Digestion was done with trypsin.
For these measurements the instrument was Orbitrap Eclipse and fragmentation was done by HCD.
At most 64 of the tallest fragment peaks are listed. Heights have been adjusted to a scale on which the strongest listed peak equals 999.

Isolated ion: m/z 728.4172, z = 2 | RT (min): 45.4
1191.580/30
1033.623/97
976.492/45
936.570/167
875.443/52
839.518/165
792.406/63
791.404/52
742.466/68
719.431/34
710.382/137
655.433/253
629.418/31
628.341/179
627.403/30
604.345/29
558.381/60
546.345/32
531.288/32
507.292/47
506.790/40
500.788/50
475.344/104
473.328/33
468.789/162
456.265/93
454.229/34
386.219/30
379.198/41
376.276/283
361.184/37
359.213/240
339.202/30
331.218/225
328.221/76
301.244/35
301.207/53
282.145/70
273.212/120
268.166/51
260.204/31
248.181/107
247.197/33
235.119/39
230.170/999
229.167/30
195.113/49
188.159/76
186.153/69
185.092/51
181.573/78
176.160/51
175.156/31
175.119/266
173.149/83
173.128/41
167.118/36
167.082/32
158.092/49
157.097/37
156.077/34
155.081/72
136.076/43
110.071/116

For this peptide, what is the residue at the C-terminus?
K (lysine).

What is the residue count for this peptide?
9 residues.

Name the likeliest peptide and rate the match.
[+229.1629]-EPPPSPM[+15.9949]VK[+229.1629]
Conf.: very strong

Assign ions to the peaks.
376.276 (y1), 475.344 (y2), 719.431 (y4), 500.788 (y7^2), 359.213 (b1), 456.265 (b2), 558.381 (y3-64), 655.433 (y4-64), 742.466 (y5-64), 839.518 (y6-64), 936.570 (y7-64), 468.789 (y7-64^2), 1033.623 (y8-64), 331.218 (a1), 230.170 (cleaved tag)

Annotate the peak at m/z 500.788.
That peak, m/z 500.788, is y7^2: the last 7 residues (PPSPMVK), charge 2+.

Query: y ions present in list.
y1, y2, y4 and y7.

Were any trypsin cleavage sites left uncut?
No, none.